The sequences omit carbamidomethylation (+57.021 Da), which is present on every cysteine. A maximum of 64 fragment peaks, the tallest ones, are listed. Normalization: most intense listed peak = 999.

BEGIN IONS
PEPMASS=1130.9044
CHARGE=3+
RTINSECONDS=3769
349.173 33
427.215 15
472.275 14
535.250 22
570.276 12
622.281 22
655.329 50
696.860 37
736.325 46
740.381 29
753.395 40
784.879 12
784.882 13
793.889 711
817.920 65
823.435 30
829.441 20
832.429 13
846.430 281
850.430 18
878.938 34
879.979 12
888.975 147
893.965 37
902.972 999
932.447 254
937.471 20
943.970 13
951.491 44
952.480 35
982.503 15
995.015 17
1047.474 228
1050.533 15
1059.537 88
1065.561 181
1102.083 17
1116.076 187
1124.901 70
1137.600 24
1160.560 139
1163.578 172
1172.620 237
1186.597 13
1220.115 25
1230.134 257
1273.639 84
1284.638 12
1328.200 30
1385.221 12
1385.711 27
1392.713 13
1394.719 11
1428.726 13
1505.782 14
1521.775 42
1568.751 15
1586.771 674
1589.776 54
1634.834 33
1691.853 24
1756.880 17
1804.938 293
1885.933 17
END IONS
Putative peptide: KTEIFGFEIPTEIEGIPSEILDPVNSWSDK, 99%
Calculated monoisotopic mass: 3389.6919 Da
Share of listed intensity explained: 93%
Bonds covered: 19 of 29
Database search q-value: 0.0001
Observed mass: 3389.691 Da
Fragment assignments:
y3	349.17
b4	472.28
y4	535.25
PTEIE internal	570.28
y5	622.28
PSEILD internal	655.33
b12^2	696.86
y6	736.33
b13^2	753.40
y14-18^2	784.88
y14^2	793.89
b14^2	817.92
b7	823.44
b15^2	846.43
y15^2	850.43
y16^2	878.94
b16-18^2	893.97
b16^2	902.97
y8	932.45
b17^2	951.49
b8	952.48
b18^2	995.02
y9	1047.47
b19-18^2	1050.53
b19^2	1059.54
b9	1065.56
b20^2	1116.08
precursor-18^3	1124.90
y10	1160.56
y21^2	1163.58
b21^2	1172.62
y22^2	1220.12
b22^2	1230.13
y11	1273.64
y23^2	1284.64
b24^2	1328.20
b25^2	1385.22
b25^2 isotope	1385.71
b12	1392.71
b26^2	1428.73
b13	1505.78
b27^2	1521.78
y14-18	1568.75
y14	1586.77
b14	1634.83
b15	1691.85
y16	1756.88
b16	1804.94
y17	1885.93

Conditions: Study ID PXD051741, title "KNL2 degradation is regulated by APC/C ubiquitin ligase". Source organism: Arabidopsis thaliana. Sample details: extract: IgG bead affinity purification, in-gel tryptic digest. Enzymatic digestion was performed using trypsin. Instrument = maXis.